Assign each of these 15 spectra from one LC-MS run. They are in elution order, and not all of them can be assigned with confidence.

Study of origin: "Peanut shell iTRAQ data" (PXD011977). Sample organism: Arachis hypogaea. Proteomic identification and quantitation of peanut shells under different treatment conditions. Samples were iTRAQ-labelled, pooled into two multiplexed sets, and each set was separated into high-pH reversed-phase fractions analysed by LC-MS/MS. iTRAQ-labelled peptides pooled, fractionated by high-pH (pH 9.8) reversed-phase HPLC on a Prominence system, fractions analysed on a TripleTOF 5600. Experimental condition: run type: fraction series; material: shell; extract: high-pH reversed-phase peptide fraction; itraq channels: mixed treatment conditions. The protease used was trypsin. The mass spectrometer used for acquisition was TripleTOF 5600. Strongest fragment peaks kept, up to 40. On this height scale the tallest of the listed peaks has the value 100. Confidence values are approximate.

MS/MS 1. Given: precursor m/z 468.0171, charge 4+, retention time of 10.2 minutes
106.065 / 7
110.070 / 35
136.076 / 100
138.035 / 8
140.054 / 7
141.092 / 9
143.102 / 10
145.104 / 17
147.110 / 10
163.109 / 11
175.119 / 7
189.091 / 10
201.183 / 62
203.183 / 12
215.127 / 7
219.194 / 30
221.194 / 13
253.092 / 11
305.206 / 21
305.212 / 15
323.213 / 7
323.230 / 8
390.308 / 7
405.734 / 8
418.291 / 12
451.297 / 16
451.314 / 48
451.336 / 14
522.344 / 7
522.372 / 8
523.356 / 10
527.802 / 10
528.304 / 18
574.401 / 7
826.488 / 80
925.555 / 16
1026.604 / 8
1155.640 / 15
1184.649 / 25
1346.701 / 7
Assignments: {"110.070": "immonium H", "136.076": "immonium Y", "253.092": "internal-HD", "305.212": "tag ion", "390.308": "a1+", "418.291": "b1+", "451.314": "y1+", "527.802": "b6++", "528.304": "b6++ isotope", "574.401": "b2+", "826.488": "b4+", "925.555": "b5+", "1346.701": "b8+"}
Top hit: [iTRAQ8plex]-LRHDVEEYAK[iTRAQ8plex] via the M+1 peak (confidence 99%)

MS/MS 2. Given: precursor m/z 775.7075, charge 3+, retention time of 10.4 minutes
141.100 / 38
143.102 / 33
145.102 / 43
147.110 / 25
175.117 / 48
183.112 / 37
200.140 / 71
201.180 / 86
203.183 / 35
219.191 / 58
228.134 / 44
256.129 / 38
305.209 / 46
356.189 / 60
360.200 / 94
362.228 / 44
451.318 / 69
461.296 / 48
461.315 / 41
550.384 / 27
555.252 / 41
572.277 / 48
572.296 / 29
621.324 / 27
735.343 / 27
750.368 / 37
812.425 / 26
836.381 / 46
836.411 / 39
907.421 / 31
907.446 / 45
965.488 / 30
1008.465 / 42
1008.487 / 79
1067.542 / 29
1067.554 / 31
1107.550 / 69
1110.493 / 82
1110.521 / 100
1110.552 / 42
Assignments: {"305.209": "tag ion", "362.228": "b1+", "451.318": "y1+", "461.296": "b2+", "621.324": "b3+", "750.368": "b4+", "812.425": "y4+", "1067.542": "y7+", "1110.493": "b8+"}
Top hit: [iTRAQ8plex]-GVC[Carbamidomethyl]ETGSDFPASSC[Carbamidomethyl]NK[iTRAQ8plex] via the M+1 peak (confidence 99%)

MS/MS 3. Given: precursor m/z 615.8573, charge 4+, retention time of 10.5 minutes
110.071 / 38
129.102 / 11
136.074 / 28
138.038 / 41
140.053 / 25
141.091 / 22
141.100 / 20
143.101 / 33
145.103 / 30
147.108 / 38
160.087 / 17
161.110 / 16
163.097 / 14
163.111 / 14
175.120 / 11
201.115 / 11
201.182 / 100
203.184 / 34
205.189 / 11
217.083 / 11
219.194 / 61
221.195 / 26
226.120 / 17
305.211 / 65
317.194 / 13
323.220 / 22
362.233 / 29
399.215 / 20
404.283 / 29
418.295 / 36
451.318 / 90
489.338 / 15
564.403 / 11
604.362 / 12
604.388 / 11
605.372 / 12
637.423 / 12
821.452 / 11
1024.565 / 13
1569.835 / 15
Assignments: {"305.211": "tag ion", "418.295": "b1+", "451.318": "y1+", "489.338": "b2+", "564.403": "y2+", "604.362": "b3+", "1569.835": "b9+"}
Top hit: [iTRAQ8plex]-LADTDSK[iTRAQ8plex]TEPQTIK[iTRAQ8plex] via the M+1 peak (confidence 75%); or [iTRAQ8plex]-LADTDSK[iTRAQ8plex]TEPQ[Deamidated]TIK[iTRAQ8plex] (confidence 5%)

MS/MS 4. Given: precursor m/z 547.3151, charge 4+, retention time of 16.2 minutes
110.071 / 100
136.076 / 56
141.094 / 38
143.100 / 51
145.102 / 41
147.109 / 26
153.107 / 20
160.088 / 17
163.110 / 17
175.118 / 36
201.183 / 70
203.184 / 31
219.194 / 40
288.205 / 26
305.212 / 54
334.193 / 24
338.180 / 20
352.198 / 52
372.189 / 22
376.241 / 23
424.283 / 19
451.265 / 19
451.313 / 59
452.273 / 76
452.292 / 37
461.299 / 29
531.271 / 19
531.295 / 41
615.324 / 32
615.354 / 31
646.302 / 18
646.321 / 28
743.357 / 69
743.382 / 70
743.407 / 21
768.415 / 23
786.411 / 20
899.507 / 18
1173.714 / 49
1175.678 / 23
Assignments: no assignments
Top hit: no peptide assigned

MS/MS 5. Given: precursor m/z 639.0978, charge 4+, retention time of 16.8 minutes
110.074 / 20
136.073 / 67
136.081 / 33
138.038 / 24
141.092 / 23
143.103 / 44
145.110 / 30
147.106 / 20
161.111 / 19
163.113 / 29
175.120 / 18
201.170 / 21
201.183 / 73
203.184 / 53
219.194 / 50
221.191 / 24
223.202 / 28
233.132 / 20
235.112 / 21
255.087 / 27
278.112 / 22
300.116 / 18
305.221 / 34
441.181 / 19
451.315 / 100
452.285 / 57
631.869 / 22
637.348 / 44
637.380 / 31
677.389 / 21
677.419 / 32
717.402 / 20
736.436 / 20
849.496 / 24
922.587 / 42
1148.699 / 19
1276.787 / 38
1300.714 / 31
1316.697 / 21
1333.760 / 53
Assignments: no assignments
Top hit: none found

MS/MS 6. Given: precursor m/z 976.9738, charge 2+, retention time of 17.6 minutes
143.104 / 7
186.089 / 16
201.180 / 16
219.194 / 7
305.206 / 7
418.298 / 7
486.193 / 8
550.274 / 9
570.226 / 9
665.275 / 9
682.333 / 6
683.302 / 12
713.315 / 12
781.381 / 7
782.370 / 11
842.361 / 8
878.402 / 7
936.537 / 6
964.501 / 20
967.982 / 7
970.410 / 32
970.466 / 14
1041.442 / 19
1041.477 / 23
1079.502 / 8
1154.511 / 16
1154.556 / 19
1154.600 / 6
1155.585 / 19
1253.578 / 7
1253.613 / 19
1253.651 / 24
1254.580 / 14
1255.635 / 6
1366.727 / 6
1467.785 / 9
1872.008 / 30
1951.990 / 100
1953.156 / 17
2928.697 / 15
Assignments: {"186.089": "b2+", "486.193": "b5+", "570.226": "b6-NH3+", "683.302": "b7-NH3+", "713.315": "y7+", "781.381": "b8-H2O+", "782.370": "b8-NH3+", "842.361": "y8+", "967.982": "prec-H2O++", "970.410": "y10+", "1041.477": "y11+", "1154.556": "y12+", "1253.613": "y13+"}
Top hit: NAGQDTIVLAGAEYGSGSSR (confidence 90%)

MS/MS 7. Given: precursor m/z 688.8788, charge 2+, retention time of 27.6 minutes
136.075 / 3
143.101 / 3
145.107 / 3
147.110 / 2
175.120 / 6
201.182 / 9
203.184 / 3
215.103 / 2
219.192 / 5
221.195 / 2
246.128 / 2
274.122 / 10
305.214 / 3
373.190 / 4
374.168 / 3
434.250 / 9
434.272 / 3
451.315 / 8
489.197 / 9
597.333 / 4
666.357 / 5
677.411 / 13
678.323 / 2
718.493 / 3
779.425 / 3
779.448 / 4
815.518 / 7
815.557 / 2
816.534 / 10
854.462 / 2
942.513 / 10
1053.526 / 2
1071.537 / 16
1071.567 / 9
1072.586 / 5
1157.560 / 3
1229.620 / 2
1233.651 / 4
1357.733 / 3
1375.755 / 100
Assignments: {"136.075": "immonium Y", "175.120": "y1+", "305.214": "tag ion", "666.357": "y6+", "779.425": "b4-H2O+", "779.448": "y7+", "854.462": "b5+", "942.513": "y8+", "1375.755": "prec+"}
Top hit: [iTRAQ8plex]-EYLSGFISR via the M+1 peak (confidence 90%)

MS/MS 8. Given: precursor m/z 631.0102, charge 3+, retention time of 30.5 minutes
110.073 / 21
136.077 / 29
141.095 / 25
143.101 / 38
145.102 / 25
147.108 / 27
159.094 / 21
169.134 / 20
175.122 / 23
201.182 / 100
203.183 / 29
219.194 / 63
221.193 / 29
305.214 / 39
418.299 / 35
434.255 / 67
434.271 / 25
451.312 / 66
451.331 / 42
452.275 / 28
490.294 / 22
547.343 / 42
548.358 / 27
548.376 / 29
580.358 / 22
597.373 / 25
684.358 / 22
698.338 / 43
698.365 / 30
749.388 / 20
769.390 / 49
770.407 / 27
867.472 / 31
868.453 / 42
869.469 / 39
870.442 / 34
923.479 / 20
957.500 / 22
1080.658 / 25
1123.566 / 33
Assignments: {"451.312": "y1+", "452.275": "b1+", "580.358": "y2+", "698.338": "b3+", "769.390": "b4+", "868.453": "b5+", "923.479": "y5+"}
Top hit: [iTRAQ8plex]-FMDAVVVEDEK[iTRAQ8plex] via the M+1 peak (confidence 99%)

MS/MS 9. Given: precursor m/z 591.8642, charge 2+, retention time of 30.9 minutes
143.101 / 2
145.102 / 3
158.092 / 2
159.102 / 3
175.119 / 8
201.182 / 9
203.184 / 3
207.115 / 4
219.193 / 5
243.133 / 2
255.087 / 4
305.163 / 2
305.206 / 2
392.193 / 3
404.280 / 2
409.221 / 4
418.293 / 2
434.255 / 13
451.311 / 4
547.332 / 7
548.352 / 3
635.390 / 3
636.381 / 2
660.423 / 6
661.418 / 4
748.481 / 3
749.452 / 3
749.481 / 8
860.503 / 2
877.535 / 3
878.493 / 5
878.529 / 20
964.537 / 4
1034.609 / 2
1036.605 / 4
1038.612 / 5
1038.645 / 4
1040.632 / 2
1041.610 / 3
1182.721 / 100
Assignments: {"158.092": "y1-NH3+", "175.119": "y1+", "305.163": "y2-NH3+", "392.193": "y3-NH3+", "409.221": "y3+", "434.255": "b1+", "547.332": "b2+", "635.390": "y5+", "660.423": "b3+", "748.481": "y6+", "749.481": "y6+ isotope"}
Top hit: [iTRAQ8plex]-ELLISFR via the M+1 peak (confidence 95%)

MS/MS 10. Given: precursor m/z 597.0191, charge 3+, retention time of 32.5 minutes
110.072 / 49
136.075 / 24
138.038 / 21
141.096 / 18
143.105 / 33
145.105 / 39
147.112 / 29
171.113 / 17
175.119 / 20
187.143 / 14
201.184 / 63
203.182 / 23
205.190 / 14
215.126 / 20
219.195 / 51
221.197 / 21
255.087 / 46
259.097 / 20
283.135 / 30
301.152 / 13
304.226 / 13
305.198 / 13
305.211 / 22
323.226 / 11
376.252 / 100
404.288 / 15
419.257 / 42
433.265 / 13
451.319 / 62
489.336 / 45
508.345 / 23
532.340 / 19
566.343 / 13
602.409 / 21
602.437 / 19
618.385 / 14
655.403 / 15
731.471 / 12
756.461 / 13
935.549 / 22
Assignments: {"305.211": "tag ion", "376.252": "b1+", "451.319": "y1+", "489.336": "b2+", "508.345": "y2+", "602.409": "b3+", "655.403": "y3+", "731.471": "b4-H2O+", "756.461": "y4+", "935.549": "b6+"}
Top hit: [iTRAQ8plex]-AILFGEPTFGK[iTRAQ8plex] via the M+1 peak (confidence 99%)

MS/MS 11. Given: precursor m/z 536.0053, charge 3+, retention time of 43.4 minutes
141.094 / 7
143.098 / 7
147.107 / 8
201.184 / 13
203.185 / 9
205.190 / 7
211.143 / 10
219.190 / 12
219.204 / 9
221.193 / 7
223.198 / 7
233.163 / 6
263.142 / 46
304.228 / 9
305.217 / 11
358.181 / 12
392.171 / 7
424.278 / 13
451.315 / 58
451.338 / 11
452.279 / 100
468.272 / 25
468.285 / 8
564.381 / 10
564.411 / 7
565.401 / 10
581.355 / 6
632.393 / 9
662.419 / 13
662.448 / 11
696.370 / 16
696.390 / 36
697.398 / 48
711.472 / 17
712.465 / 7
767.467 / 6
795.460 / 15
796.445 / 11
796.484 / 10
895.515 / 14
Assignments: {"451.315": "y1+", "468.272": "b1+", "564.411": "y2+", "581.355": "b2+", "696.390": "b3+", "697.398": "b3+ isotope", "711.472": "y3+", "767.467": "a4+", "795.460": "b4+"}
Top hit: [iTRAQ8plex]-YLDVVFLK[iTRAQ8plex] via the M+1 peak (confidence 99%)

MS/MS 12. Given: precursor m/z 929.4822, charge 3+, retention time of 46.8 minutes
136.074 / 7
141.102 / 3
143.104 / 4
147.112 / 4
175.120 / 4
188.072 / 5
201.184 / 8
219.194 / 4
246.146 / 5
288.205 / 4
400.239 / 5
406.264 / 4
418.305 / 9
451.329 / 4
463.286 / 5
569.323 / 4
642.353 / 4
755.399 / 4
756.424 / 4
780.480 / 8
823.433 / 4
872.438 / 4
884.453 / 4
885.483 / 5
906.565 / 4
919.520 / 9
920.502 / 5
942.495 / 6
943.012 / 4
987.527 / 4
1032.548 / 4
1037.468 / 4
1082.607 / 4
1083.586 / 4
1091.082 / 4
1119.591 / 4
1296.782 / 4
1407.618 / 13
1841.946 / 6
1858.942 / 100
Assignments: {"136.074": "immonium Y", "406.264": "b1+", "569.323": "b2+", "755.399": "b3+", "884.453": "b4+", "942.495": "b10++", "1032.548": "b12-H2O++", "1091.082": "b13++", "1119.591": "b14++"}
Top hit: [iTRAQ8plex]-TYWEFSAFK[iTRAQ8plex]N[Deamidated]PTVGAEGSW (confidence 60%)

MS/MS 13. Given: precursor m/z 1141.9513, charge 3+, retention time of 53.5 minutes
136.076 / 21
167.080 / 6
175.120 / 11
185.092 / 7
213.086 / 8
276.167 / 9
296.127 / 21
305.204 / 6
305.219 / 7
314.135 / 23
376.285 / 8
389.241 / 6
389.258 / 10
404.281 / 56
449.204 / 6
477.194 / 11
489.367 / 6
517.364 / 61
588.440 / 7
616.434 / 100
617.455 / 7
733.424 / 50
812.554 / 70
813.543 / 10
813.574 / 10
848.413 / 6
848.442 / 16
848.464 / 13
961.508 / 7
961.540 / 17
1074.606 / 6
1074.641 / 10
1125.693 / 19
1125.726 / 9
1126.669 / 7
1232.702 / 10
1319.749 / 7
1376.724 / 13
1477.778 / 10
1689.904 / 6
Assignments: {"136.076": "immonium Y", "167.080": "internal-PS-H2O", "175.120": "y1+", "185.092": "internal-PS", "213.086": "internal-DP", "276.167": "y2+", "296.127": "internal-PSE-H2O", "314.135": "internal-PSE", "376.285": "a1+", "389.258": "y3+", "404.281": "b1+", "489.367": "a2+", "517.364": "b2+", "588.440": "a3+", "616.434": "b3+", "733.424": "y7+", "812.554": "b5+", "848.442": "y8+", "961.540": "y9+", "1074.606": "y10+", "1125.693": "b8+", "1232.702": "y12+", "1376.724": "y14+", "1477.778": "y15+"}
Top hit: [iTRAQ8plex]-VLVPVPSEYLAFDPNTGSGTIIDSGTVITR via the M+1 peak (confidence 85%); or [iTRAQ8plex]-VLVPVPSEYLAFDPN[Deamidated]TGSGTIIDSGTVITR (confidence 15%)

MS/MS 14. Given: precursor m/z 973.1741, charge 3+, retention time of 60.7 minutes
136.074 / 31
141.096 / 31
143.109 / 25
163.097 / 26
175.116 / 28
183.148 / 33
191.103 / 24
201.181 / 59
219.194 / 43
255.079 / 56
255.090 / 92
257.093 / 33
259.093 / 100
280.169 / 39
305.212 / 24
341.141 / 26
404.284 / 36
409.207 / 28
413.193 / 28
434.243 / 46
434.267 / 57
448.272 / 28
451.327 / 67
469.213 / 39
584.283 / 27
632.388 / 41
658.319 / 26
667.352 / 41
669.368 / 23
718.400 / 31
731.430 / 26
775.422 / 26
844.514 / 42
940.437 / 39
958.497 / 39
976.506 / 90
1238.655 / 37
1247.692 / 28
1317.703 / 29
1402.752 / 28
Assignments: {"136.074": "immonium Y", "175.116": "y1+", "305.212": "tag ion", "731.430": "b4+", "844.514": "b5+", "1317.703": "y13+"}
Top hit: [iTRAQ8plex]-EPVTLLEYSM[Oxidation]NAVTEGIDAIATTR via the M+3 peak (confidence 35%); or [iTRAQ8plex]-EPVTLLEYSM[Oxidation]N[Deamidated]AVTEGIDAIATTR via the M+2 peak (confidence 15%)

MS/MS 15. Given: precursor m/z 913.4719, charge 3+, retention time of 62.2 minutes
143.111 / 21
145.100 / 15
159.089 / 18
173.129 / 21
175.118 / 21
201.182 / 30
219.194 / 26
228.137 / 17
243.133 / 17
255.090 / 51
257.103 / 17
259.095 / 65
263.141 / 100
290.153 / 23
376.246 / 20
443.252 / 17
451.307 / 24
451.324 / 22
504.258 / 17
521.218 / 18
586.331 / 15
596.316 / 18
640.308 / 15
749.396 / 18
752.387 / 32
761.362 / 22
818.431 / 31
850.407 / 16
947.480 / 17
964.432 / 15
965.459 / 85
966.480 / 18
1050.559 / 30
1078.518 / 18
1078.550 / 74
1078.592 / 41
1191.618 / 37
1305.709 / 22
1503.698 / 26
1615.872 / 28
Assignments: {"263.141": "y2+", "443.252": "internal-SEII", "586.331": "b3+", "596.316": "b8++", "749.396": "b4+", "752.387": "b11-H2O++", "965.459": "b6+", "1050.559": "a7+", "1078.550": "b7+", "1191.618": "b8+"}
Top hit: [iTRAQ8plex]-GHSYSEIINESLIEAVDSLNPF (confidence 85%)